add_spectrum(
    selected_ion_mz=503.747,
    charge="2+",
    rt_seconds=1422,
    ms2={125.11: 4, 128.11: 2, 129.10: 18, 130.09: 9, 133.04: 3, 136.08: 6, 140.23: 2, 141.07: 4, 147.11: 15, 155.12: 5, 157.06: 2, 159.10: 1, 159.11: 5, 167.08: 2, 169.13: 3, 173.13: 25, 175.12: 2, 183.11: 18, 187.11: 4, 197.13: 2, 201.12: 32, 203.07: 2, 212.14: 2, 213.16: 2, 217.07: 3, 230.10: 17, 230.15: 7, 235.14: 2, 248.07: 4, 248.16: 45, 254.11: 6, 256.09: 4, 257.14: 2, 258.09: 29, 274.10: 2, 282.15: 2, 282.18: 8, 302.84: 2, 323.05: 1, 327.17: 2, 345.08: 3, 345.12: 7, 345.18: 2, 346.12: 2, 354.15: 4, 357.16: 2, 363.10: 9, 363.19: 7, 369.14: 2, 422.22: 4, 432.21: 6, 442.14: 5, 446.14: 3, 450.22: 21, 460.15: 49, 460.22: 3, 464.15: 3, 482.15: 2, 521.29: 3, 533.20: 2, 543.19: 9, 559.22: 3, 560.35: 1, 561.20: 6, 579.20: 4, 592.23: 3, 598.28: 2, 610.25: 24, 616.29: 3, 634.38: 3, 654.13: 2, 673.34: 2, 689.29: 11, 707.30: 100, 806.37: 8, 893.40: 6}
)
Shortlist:
1) LSVPC(cam)SDTK [99%]
Modified residues: carbamidomethylation on C5 | Share of listed intensity explained: 82% | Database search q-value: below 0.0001 | Source protein: Chaperonin GroEL (groEL, B4EXE2) | Protein's organism: Proteus mirabilis | Measured neutral mass: 1005.479 Da | Residues the ladder does not order: none
Fragment annotation: y1-H2O 129.10, y1-NH3 130.09, imm. C(cam) 133.04, y1 147.11, int SV-CO 159.11, int VP-CO 169.13, a2 173.13, b2-H2O 183.11, int SV 187.11, int VP 197.13, b2 201.12, int SD 203.07, int PC(cam)-CO 230.10, y2-H2O 230.15, int C(cam)S 248.07, y2 248.16, int PC(cam) 258.09, b3-H2O 282.18, int C(cam)SD-H2O 345.08, int PC(cam)S 345.12, y3-H2O 345.18, y6^2 354.15, int VPC(cam) 357.16, int C(cam)SD 363.10, y3 363.19, y4-H2O 432.21, y4 450.22, int PC(cam)SD 460.15, int C(cam)SDT 464.15, int PC(cam)SDT 561.20, y5-H2O 592.23, y5 610.25, y6-H2O 689.29, y6 707.30, y7 806.37, y8 893.40
Further peaks fit a co-eluting peptide: GTDVLVSSTK/2 at m/z 503.77, with b3 274.10, y4 422.22, y5 521.29, y6 634.38

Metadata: Species listed for the study: Candida albicans and Proteus mirabilis HI4320. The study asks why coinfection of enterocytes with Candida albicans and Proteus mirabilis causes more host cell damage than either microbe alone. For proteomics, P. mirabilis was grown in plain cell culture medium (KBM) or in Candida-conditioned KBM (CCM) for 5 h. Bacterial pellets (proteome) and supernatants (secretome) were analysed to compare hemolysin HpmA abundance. Digestion was done with trypsin. Note that the instrument was Q Exactive HF.